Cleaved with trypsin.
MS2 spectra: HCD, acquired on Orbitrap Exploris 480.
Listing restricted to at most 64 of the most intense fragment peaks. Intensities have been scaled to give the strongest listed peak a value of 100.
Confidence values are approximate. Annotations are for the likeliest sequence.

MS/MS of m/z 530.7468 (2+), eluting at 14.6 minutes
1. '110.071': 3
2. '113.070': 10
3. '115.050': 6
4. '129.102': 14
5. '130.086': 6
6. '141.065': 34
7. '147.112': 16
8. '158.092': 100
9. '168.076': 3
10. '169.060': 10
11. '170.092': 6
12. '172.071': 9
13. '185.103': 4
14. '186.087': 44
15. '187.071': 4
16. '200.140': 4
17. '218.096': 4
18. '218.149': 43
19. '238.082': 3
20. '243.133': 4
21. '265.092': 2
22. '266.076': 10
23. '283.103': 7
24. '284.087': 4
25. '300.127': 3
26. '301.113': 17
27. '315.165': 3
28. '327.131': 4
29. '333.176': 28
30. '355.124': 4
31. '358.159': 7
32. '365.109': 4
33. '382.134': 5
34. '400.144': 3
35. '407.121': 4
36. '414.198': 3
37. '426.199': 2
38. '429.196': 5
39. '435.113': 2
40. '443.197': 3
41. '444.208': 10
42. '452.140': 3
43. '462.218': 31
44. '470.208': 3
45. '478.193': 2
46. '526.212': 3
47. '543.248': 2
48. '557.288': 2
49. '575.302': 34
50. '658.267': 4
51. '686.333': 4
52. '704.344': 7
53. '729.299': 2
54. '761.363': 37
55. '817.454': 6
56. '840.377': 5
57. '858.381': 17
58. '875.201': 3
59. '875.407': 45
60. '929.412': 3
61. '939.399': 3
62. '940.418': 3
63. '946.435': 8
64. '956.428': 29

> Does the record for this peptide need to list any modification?
None.

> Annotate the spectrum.
y1 +K (147.112), y2 +A (218.149), y3 +D (333.176), y4 +E (462.218), y5 +I (575.302), y6 +E (704.344), y7 +G (761.363), y8 +N (875.407), b2 +NA (186.087), b3 +N (300.127), y1-H2O (129.102), y1-NH3 (130.086), y2-H2O (200.140), y3-H2O (315.165), y4-H2O (444.208), y5-H2O (557.288), y6-H2O (686.333), y8-NH3 (858.381), y9-NH3 (929.412), b2-H2O (168.076), b2-NH3 (169.060), b3-NH3 (283.103), a2 (158.092), int NG (172.071), int GE (187.071), int EI (243.133), int NGE (301.113), int IED (358.159), int NGEI (414.198), int GEIE (429.196)

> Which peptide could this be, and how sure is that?
NANGEIEDAK (confidence 99%)

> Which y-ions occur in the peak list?
y1, y2, y3, y4, y5, y6, y7 and y8.

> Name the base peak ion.
The identity of the m/z 158.092 peak is a2: the first 2 residues (NA), charge 1+, minus CO.

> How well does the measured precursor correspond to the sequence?
Error -4.0 ppm vs. calculated m/z 530.7489.

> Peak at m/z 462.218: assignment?
The annotation at m/z 462.218 is y4, which stands for the last 4 residues (EDAK), charge 1+.